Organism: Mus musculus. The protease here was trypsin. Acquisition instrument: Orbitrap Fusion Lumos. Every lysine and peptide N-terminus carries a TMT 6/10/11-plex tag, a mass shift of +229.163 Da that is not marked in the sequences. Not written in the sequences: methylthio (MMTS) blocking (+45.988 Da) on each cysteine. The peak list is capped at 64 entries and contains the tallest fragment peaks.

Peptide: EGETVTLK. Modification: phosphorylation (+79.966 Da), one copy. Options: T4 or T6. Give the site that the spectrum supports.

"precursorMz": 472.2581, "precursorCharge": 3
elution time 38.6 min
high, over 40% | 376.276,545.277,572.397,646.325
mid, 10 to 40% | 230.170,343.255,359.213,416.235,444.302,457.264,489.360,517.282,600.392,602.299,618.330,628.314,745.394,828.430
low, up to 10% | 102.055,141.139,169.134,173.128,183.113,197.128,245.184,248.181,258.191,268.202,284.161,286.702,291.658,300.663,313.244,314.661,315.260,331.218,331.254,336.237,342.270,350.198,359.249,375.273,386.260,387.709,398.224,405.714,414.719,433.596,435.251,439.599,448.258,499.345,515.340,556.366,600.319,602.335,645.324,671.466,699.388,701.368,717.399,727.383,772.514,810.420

ion(s): b4 at 646.325 and b5 at 745.394 | fits: T6 | does not fit: T4. The residue carrying it is T6: EGETVT[+79.9663]LK.

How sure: 99%
Ion assignments:
376.276: y1
646.325: b4
545.277: b3
572.397: y3-H3PO4
489.360: y2
828.430: b6-H3PO4
628.314: b4-H2O
230.170: whole tag
618.330: a4
359.213: b1
517.282: a3
416.235: b2
745.394: b5
439.599: prec-H3PO4+++
717.399: a5
245.184: y2++
671.466: y4-H3PO4
336.237: y4-H3PO4++
286.702: y3-H3PO4++
727.383: b5-H2O
331.218: a1
359.249: y1-NH3
102.055: immonium E
398.224: b2-H2O
772.514: y5-H3PO4